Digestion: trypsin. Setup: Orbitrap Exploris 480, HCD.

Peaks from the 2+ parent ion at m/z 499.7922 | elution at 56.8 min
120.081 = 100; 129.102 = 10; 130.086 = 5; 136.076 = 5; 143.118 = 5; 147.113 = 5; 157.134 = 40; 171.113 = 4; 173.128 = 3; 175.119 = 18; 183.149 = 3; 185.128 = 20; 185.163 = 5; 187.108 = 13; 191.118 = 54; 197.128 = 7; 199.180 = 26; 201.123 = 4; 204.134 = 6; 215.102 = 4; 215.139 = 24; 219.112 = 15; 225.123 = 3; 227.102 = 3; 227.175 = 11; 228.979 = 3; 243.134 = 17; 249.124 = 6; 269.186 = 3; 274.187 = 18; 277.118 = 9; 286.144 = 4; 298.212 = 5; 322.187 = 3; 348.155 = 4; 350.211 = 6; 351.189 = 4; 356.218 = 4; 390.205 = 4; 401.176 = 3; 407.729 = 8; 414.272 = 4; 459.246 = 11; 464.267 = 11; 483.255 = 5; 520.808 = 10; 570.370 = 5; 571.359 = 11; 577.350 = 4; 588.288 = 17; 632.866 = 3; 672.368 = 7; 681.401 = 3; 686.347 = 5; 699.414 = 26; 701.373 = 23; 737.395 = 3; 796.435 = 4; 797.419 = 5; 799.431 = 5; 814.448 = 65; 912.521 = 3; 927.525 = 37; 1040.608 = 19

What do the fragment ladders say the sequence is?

The precursor has m/z 499.7922 and charge 2+, which gives a neutral mass of 997.570 Da.

y series (read from the C-terminus; start 19.018, water plus a proton):
y1 175.119: +156.101 = R
y2 322.187: +147.068 = F
y3 459.246: +137.059 = H
y4 588.288: +129.042 = E
y5 701.373: +113.085 = L/I
y6 814.448: +113.075 = L/I
Remaining mass between the last y ion and MH+: 184.13 = a gap that fits A + L/I (order open)

Start at 1.007 (a proton) and follow the b series from the N-terminus:
b2 185.128: +184.121 = a gap that fits A + L/I (order open)
b3 298.212: +113.084 = L/I

Putting the steps together: (184.121 Da)LLEHFR. This is not a full sequence. I and L are not distinguished.

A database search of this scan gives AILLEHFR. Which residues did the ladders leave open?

AI weighs 184.121, for the gap of 184.121.
Whole peptide: calculated 997.571 Da, measured 997.570.

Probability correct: 99%
Assigned peaks:
175.12: y1
322.19: y2
459.25: y3
588.29: y4
701.37: y5
351.19: y5++
814.45: y6
407.73: y6++
464.27: y7++
185.13: b2
298.21: b3
796.44: y6-H2O
797.42: y6-NH3
157.13: a2
199.18: internal IL-CO
215.14: internal LE-CO
225.12: internal LE-H2O
227.18: internal IL
243.13: internal LE
356.22: internal LLE
120.08: imm. F